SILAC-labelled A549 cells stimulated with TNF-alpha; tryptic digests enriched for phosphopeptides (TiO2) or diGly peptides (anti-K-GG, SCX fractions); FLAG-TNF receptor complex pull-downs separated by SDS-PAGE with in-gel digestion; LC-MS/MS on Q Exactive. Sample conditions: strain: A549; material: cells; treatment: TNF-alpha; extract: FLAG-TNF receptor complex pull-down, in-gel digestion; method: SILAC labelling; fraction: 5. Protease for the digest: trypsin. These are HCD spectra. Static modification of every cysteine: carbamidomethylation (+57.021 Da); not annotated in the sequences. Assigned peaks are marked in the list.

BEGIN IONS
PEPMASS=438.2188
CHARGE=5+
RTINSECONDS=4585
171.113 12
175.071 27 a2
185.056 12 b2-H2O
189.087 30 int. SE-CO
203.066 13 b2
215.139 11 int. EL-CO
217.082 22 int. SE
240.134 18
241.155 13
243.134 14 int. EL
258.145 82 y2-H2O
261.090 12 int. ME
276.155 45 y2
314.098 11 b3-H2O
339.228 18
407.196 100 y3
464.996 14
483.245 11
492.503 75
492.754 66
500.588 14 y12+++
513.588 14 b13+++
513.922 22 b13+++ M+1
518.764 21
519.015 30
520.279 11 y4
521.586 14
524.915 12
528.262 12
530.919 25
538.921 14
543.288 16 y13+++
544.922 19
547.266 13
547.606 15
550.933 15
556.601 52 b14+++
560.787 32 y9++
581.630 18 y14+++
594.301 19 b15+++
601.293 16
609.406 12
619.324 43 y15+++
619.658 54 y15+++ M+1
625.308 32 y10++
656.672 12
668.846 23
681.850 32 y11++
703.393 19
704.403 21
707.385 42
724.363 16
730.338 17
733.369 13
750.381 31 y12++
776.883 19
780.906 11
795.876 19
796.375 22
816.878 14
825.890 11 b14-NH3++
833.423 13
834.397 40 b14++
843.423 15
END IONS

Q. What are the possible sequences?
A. DSELDKHLESRVEEIMEK, 99%